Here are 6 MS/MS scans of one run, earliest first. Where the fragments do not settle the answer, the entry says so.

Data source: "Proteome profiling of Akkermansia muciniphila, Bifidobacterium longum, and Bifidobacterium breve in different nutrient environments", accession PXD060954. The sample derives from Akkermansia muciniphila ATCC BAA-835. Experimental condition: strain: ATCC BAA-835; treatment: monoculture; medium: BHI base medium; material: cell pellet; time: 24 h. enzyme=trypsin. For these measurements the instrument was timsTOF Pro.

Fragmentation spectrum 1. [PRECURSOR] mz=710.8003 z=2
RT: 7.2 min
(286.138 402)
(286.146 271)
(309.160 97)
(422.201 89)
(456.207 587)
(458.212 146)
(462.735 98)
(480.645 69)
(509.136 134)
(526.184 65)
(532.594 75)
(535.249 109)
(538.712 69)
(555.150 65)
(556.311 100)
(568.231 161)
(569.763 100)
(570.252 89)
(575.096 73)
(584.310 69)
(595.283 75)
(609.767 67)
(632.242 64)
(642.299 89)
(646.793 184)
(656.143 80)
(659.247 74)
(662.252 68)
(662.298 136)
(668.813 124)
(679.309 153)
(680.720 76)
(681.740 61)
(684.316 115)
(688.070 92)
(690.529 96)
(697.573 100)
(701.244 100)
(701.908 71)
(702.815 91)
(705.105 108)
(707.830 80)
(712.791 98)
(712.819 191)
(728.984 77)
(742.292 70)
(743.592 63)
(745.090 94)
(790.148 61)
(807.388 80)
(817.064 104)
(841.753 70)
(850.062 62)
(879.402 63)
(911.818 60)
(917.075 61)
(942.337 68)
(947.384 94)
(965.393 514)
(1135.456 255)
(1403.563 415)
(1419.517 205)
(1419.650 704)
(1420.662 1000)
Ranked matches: unassigned
Neutral mass: 1419.586 Da

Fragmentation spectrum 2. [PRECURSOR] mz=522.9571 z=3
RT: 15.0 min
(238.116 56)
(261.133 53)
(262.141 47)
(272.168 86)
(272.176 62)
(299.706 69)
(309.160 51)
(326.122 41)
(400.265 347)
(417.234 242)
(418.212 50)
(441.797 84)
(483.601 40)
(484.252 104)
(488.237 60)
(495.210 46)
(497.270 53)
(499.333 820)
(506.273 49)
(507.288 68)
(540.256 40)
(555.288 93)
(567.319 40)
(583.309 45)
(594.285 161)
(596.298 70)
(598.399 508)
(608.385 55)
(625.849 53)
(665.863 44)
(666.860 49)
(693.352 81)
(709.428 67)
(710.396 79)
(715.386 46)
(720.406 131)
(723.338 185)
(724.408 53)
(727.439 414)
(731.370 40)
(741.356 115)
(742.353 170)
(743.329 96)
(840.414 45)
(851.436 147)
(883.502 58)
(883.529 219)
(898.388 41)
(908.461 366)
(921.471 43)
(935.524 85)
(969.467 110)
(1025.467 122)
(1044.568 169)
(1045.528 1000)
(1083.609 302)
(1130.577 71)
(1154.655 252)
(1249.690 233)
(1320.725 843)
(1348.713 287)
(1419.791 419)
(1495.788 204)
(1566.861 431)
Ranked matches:
1) FVS[Dehydrated]PAAEGVEVVKPR (85%)
Elemental formula: C72H115N19O20; Calculated mass: 1565.8566 Da; Backbone bonds with an ion: 12 of 14; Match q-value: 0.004; Protein's organism: Akkermansia muciniphila; Neutral mass: 1565.849 Da
What each peak is: 238.116: int S[Dehydrated]PA; 272.168: y2; 299.706: y5++; 400.265: y3; 484.252: b5; 499.333: y4; 555.288: b6; 598.399: y5; 709.428: y6-H2O; 710.396: y14++; 723.338: b8-H2O; 727.439: y6; 741.356: b8; 840.414: b9; 883.529: y8; 969.467: b10; 1083.609: y10; 1154.655: y11; 1320.725: y13; 1419.791: y14; 1566.861: prec

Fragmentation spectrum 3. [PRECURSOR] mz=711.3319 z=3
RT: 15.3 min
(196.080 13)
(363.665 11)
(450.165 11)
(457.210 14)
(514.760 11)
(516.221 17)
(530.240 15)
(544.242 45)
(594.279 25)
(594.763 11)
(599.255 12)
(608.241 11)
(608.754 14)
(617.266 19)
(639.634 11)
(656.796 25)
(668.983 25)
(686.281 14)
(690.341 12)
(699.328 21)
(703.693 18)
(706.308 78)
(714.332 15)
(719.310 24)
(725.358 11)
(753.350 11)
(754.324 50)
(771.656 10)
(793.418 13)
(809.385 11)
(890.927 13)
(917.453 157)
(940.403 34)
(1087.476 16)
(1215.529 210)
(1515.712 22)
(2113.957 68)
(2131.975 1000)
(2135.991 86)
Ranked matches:
1) GASHYTHWFQPLN[Deamidated]GSTAEK (75%)
Neutral mass: 2130.974 Da
What each peak is: 516.221: b5; 544.242: b9++; 599.255: b6-H2O; 617.266: b6; 639.634: y16+++; 656.796: b11++; 754.324: b7; 917.453: y9; 940.403: b8; 1087.476: b9; 1215.529: b10; 1515.712: y13; 2131.975: prec

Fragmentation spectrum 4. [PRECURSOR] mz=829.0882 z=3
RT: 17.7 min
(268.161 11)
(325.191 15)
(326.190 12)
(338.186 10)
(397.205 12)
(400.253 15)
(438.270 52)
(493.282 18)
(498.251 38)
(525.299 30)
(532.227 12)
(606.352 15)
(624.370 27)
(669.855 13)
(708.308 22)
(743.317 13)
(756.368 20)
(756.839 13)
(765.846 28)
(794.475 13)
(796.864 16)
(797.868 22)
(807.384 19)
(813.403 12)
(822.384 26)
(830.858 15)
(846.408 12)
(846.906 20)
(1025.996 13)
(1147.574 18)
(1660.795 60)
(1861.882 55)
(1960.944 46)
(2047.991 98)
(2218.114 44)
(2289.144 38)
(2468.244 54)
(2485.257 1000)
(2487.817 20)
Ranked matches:
1) PVAGISVGLVTEQNDQHEITSYK (90%)
Elemental formula: C108H173N29O38; Calculated mass: 2484.2496 Da; Backbone bonds with an ion: 10 of 22; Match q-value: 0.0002; Protein's organism: Akkermansia muciniphila; Neutral mass: 2484.243 Da
What each peak is: 268.161: b3; 325.191: b4; 397.205: y3; 438.270: b5; 498.251: y4; 525.299: b6; 606.352: b7-H2O; 624.370: b7; 794.475: b9; 796.864: y13++; 846.408: y14++; 846.906: y14++ iso1; 1861.882: y16; 1960.944: y17; 2047.991: y18; 2218.114: y20; 2289.144: y21; 2485.257: prec

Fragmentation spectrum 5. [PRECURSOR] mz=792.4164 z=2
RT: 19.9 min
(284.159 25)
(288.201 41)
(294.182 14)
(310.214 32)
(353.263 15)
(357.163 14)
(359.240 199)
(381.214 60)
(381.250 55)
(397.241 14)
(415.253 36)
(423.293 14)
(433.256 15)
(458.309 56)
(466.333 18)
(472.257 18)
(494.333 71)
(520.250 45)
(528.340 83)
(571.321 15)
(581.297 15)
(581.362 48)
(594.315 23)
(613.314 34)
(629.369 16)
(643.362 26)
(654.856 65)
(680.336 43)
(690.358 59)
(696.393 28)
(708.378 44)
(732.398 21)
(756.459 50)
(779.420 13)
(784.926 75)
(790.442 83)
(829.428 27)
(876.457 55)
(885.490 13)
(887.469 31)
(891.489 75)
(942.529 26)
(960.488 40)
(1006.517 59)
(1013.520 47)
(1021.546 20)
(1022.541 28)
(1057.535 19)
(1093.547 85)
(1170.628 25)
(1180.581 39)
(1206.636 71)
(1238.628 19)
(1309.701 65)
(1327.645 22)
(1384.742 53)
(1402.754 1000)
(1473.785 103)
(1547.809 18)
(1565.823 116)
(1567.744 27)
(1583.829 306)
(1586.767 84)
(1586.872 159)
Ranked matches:
1) QFPVVHPVC[Trioxidation]AVALR (90%)
Elemental formula: C71H114N20O19S; Calculated mass: 1582.8290 Da; Backbone bonds with an ion: 9 of 13; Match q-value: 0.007; Protein's organism: Akkermansia muciniphila; Neutral mass: 1582.818 Da
What each peak is: 288.201: y2; 359.240: y3; 458.309: y4; 472.257: b4; 571.321: b5; 613.314: b11++; 654.856: y12++; 680.336: y6; 708.378: b6; 779.420: y7; 876.457: y8; 887.469: b8-NH3; 1013.520: y9; 1583.829: prec

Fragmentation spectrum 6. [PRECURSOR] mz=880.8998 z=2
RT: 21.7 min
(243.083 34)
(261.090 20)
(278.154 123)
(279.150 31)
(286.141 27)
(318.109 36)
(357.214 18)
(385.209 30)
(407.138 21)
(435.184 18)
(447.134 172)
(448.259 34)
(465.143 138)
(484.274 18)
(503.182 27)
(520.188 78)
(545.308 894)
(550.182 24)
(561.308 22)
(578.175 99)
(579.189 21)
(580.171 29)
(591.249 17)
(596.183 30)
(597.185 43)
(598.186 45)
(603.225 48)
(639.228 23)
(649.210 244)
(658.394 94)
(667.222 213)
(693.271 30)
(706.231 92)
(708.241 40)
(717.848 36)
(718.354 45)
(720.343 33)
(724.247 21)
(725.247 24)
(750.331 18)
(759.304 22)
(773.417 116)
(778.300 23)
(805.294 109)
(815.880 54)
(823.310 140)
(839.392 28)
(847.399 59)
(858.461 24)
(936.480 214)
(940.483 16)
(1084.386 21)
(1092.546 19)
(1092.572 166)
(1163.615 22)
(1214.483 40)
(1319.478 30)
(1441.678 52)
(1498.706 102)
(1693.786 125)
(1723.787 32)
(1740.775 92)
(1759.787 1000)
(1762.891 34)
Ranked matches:
1) EMGM[Oxidation]MAGVYDIPGIMK as its M+2 isotope (98%)
Elemental formula: C75H123N17O23S4; Calculated mass: 1757.7861 Da; Backbone bonds with an ion: 12 of 15; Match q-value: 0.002; Protein's organism: Akkermansia muciniphila; Neutral mass: 1759.785 Da (M+2 peak)
What each peak is: 243.083: b2-H2O; 261.090: b2; 278.154: y2; 318.109: b3; 407.138: int GM[Oxidation]MA; 435.184: int GVYD; 447.134: b4-H2O; 448.259: y4; 465.143: b4; 545.308: y5; 578.175: b5-H2O; 596.183: b5; 597.185: b5 iso1; 598.186: b5 iso2; 603.225: b6-CH4SO; 639.228: a6; 649.210: b6-H2O; 658.394: y6; 667.222: b6; 706.231: b7-H2O; 724.247: b7; 725.247: b7 iso1; 773.417: y7; 805.294: b8-H2O; 823.310: b8; 936.480: y8; 1092.572: y10; 1163.615: y11; 1214.483: b11; 1441.678: y13; 1498.706: y14